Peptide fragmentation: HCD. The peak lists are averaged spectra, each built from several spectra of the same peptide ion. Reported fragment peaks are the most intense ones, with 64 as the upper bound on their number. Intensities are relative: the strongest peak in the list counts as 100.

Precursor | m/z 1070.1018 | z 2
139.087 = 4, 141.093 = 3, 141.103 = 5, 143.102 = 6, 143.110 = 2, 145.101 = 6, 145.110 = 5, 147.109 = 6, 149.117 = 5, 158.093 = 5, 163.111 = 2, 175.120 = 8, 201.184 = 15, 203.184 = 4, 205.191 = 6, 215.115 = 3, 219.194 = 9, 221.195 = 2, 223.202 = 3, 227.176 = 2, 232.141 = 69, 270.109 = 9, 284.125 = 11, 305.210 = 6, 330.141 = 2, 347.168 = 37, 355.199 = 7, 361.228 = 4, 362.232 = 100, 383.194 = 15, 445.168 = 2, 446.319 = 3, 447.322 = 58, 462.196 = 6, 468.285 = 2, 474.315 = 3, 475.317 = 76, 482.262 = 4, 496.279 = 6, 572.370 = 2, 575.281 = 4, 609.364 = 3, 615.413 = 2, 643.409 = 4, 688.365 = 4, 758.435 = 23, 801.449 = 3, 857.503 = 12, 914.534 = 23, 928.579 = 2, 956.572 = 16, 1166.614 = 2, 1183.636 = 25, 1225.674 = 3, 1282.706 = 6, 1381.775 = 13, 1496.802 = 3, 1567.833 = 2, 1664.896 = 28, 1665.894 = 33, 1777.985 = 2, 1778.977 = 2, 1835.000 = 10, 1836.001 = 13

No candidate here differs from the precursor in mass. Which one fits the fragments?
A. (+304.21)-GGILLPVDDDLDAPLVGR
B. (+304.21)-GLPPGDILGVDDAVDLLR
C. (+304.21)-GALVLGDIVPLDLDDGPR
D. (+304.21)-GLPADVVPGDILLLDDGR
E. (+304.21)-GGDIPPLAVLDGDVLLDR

Best fit: D
How many b and y ions does each candidate match? 4 for A, 8 for B, 3 for C, 23 for D and 3 for E.

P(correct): 99%
Peak assignments: 175.120 -> y1, 232.141 -> y2, 347.168 -> y3, 462.196 -> y4, 575.281 -> y5, 688.365 -> y6, 801.449 -> y7, 914.534 -> y8, 1183.636 -> y11, 1282.706 -> y12, 1381.775 -> y13, 1496.802 -> y14, 1567.833 -> y15, 1664.896 -> y16, 1777.985 -> y17, 362.232 -> b1, 475.317 -> b2, 572.370 -> b3, 643.409 -> b4, 758.435 -> b5, 857.503 -> b6, 956.572 -> b7, 1225.674 -> b10, 158.093 -> y1-NH3, 215.115 -> y2-NH3, 330.141 -> y3-NH3, 445.168 -> y4-NH3, 1166.614 -> y11-NH3, 447.322 -> a2, 615.413 -> a4, 928.579 -> a7, 227.176 -> int(IL), 270.109 -> int(PGD), 284.125 -> int(PAD), 383.194 -> int(PADV), 482.262 -> int(PADVV), 496.279 -> int(PGDIL), 609.364 -> int(PGDILL), 305.210 -> tag ion, 1665.894 -> y16 iso1, 1778.977 -> y17 iso1